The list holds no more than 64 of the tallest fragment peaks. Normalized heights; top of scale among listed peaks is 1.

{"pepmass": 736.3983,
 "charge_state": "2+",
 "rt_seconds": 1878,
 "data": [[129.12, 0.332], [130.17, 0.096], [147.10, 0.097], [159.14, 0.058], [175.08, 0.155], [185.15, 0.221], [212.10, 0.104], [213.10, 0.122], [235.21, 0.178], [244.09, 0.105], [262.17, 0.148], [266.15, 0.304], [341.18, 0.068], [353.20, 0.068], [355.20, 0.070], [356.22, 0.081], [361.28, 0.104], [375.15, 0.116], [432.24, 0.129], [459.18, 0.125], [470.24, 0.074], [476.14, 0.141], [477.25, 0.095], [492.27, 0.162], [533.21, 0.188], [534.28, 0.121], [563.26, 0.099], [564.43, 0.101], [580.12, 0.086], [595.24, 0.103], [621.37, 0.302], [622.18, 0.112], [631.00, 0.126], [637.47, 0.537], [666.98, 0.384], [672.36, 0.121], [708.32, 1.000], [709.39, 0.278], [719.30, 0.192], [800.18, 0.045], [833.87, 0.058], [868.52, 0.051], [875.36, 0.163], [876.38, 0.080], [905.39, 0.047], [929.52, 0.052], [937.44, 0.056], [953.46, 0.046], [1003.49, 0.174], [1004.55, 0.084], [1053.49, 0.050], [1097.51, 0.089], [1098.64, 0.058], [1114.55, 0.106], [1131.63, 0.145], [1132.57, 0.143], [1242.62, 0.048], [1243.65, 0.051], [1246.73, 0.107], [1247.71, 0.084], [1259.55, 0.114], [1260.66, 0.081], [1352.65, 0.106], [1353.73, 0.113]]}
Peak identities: y1 (175.08), a2 (185.15), b2 (213.10), y2-H2O (244.09), y2 (262.17), b3 (341.18), y3 (375.15), y4 (432.24), y5 (533.21), y11-H2O 2+ (621.37), y8 (875.36), y8 iso1 (876.38), y9 (1003.49), y9 iso1 (1004.55), b10 (1097.51), b10 iso1 (1098.64), y10-NH3 (1114.55), y10 (1131.63), y11-NH3 (1242.62), y11 (1259.55), y11 iso1 (1260.66)
Best hit: LVQQQNDITGLSR - secure, 99%
Modifications: none
Formula: C61H106N20O22
Theoretical neutral mass: 1470.7791 Da
Mass error: +2.0 ppm
Precursor neutral mass: 1470.782 Da

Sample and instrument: The material is from Xenopus laevis. The study asks why the histone variant H3.3, and in particular its serine 31, is required for Xenopus gastrulation. Biotinylated H3.3 N-terminal tail peptides (wild type, S31A, phospho-mimic S31D) were used as baits in pull-downs from interphase or mitotic Xenopus egg extracts to identify proteins attracted or repelled by the S31 change. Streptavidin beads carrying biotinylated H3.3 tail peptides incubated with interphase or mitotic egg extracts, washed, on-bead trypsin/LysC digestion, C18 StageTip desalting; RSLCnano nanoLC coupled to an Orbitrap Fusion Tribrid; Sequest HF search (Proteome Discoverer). Experimental condition: material: egg extract; extract: biotinylated H3.3 N-terminal tail peptide pull-down, streptavidin beads. Digestion enzyme: trypsin. Fragmentation method: HCD. Fragment m/z values are accurate only to about 0.5.